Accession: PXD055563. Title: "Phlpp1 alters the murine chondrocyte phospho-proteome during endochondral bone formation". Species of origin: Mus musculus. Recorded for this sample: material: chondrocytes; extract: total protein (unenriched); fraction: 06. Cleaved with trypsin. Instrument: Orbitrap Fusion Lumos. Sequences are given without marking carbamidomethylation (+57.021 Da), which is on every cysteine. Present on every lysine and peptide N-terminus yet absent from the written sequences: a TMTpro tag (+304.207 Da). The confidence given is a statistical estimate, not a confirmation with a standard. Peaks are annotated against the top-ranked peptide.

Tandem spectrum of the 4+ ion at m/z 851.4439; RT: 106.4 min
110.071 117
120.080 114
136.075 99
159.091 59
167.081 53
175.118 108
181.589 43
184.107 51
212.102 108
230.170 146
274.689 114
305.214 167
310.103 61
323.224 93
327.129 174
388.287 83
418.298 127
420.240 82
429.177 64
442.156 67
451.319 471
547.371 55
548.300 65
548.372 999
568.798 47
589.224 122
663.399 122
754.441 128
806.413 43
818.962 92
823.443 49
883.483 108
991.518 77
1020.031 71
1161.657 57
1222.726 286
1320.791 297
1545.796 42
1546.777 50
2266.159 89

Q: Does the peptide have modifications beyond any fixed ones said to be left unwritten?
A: No modifications to list.

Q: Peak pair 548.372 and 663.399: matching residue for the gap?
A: The gap equals 115.027 and corresponds to aspartate (D), which has a residue mass of 115.027.

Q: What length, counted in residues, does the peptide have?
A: Peptide length = 21 residues.

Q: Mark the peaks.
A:
120.080: immonium F
159.091: immonium W
184.107: PN-CO internal
212.102: PN internal
274.689: y2++
305.214: tag ion
327.129: DPN internal
420.240: b1+
442.156: DPND internal
451.319: y1+
548.300: b2+
548.372: y2+
568.798: y7++
589.224: PNDFD internal
663.399: y3+
754.441: b7++
818.962: b8++
883.483: b9++
991.518: b11++
1020.031: b12++
1222.726: b5+

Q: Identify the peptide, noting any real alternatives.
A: DQLKEVWEETDGLDPNDFDPK
Reliability: 0.99
Other contenders: none found